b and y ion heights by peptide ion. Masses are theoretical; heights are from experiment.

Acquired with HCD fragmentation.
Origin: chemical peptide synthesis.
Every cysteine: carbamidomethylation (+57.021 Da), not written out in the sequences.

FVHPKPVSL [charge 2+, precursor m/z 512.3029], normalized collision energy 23
110.071[7] "imm H"
132.102[3] "y1"
219.134[11] "y2"
247.144[7] "b2"
384.203[56] "b3"
389.235[100] "y7++"
403.240[6] "b7++"
415.255[10] "y4"
438.769[5] "y8++"
446.756[12] "b8++"
543.350[3] "y5"
609.351[2] "b5"
640.403[66] "y6"
777.462[16] "y7"
805.472[13] "b7"
892.504[2] "b8"

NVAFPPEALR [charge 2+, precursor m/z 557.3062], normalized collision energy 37
175.119[18] "y1"
214.119[60] "b2"
285.156[35] "b3"
288.203[2] "y2"
293.171[4] "y5++"
341.698[17] "y6++"
359.240[10] "y3"
488.283[3] "y4"
585.336[21] "y5"
682.388[100] "y6"
826.409[2] "b8"
829.457[36] "y7"
900.494[65] "y8"
939.493[1] "b9"

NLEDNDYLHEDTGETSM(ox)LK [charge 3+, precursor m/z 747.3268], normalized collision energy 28
147.113[2] "y1"
228.134[33] "b2"
260.197[2] "y2"
357.177[13] "b3"
407.232[1] "y3"
472.204[2] "b4"
494.264[3] "y4"
595.312[6] "y5"
632.280[10] "y11++"
688.822[5] "y12++"
724.355[2] "y6"
730.302[4] "b12++"
770.353[11] "y13++"
781.376[6] "y7"
827.867[6] "y14++"
882.424[7] "y8"
884.888[15] "y15++"
942.402[47] "y16++"
997.451[7] "y9"
1006.923[100] "y17++"
1063.465[3] "y18++"
1126.493[7] "y10"
1263.552[8] "y11"
1376.636[2] "y12"